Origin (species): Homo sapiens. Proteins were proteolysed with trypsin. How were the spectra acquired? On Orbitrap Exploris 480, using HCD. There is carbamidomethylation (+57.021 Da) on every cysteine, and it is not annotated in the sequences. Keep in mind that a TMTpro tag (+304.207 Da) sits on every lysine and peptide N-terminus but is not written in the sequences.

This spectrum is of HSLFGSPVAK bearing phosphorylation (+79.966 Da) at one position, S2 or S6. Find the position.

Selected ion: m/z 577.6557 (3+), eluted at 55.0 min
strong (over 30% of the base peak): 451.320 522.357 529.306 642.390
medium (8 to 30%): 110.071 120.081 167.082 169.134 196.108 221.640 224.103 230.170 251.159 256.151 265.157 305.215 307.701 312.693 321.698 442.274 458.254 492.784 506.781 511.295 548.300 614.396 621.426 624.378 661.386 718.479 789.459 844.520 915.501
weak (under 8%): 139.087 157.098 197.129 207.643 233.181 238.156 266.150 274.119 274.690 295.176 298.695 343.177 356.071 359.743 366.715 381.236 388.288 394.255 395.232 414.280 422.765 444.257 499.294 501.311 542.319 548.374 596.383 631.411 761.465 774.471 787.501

The modification lies on S6, hence HSLFGS(+79.97)PVAK. The fragment evidence, b2++ at 265.157, b2+ at 529.306 and b3+ at 642.390, agrees with S6 but not with S2.

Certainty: 0.99
Marked peaks:
- 451.320: y1+
- 522.357: y2+
- 621.426: y3+
- 718.479: y4+
- 359.743: y4++
- 442.274: b1+
- 221.640: b1++
- 529.306: b2+
- 265.157: b2++
- 642.390: b3+
- 321.698: b3++
- 789.459: b4+
- 395.232: b4++
- 787.501: y5-H3PO4+
- 394.255: y5-H3PO4++
- 844.520: y6-H3PO4+
- 422.765: y6-H3PO4++
- 511.295: b2-H2O+
- 256.151: b2-H2O++
- 624.378: b3-H2O+
- 312.693: b3-H2O++
- 915.501: b6-H3PO4+
- 458.254: b6-H3PO4++
- 506.781: b7-H3PO4++
- 414.280: a1+
- 501.311: a2+
- 614.396: a3+
- 761.465: a4+
- 169.134: internal PV-CO
- 197.129: internal PV
- 110.071: immonium H
- 120.081: immonium F
- 305.215: intact tag